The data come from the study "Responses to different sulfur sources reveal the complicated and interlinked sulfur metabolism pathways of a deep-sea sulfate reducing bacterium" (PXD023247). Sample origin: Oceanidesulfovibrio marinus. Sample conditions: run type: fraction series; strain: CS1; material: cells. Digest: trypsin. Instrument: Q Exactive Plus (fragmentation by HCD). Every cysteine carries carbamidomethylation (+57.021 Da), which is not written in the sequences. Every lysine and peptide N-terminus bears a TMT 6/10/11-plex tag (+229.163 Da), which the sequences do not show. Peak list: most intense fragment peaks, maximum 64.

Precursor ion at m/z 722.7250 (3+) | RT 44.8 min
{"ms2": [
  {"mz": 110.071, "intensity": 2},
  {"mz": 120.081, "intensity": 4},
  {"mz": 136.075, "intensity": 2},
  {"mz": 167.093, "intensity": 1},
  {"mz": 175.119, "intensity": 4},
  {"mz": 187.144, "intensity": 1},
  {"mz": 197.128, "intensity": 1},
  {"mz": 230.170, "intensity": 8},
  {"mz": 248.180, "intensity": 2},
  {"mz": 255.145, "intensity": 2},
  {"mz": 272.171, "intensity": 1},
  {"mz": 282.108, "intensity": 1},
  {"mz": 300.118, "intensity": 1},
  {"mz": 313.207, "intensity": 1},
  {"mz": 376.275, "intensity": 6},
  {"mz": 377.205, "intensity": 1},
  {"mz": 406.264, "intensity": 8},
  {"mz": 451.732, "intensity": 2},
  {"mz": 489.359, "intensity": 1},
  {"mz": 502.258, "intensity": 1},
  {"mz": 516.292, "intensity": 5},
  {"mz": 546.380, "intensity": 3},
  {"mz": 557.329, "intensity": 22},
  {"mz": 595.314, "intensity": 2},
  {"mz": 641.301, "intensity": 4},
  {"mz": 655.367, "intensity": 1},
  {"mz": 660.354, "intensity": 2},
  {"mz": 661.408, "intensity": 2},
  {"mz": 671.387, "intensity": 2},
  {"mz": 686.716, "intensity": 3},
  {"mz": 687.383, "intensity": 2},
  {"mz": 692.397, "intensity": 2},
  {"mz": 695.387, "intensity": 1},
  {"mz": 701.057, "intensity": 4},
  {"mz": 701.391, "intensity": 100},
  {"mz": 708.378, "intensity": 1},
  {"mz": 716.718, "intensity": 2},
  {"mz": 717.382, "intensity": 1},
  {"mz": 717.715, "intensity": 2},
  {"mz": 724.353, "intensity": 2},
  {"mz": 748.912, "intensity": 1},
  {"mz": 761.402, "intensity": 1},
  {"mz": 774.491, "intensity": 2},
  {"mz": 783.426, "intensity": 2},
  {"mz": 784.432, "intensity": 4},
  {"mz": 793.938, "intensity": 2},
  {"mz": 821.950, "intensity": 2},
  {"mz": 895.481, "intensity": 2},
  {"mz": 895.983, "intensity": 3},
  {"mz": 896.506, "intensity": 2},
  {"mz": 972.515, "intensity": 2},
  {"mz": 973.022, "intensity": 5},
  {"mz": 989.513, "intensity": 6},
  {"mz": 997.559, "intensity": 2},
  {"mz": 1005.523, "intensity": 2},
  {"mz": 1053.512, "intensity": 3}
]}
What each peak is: y(1) at 175.119, y(2) at 272.171, y(4) at 516.292, y(9)^2 at 557.329, y(11)^2 at 671.387, y(14)^2 at 821.950, y(15)^2 at 895.481, b(1) at 377.205, b(3) at 595.314, b(4) at 724.353, b(7) at 1053.512, y(2)-NH3 at 255.145, y(5)-NH3 at 655.367, y(6)-NH3 at 783.426, y(7)-NH3 at 896.506, y(8)-NH3 at 997.559, b(4)-CH4SO at 660.354, b(5)-CH4SO at 761.402, b(7)-CH4SO at 989.513, prec-CH4SO^3 at 701.391, prec-H2O^3 at 716.718, imm F at 120.081, tag ion at 230.170, y(15)^2 M+1 at 895.983
Candidates, best first:
#1 M[+15.9949]FAETLDVTLQRPFPR, probability 99%
Molecular formula: C95[13C]4H157N24[15N]O27S | Mass error: +1.2 ppm | Bonds covered: 9 of 15 | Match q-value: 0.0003 | Protein's organism: Oceanidesulfovibrio marinus | Precursor neutral mass: 2165.153 Da | Residues whose order the peaks leave open: L6-D7, V8-R12, P13-F14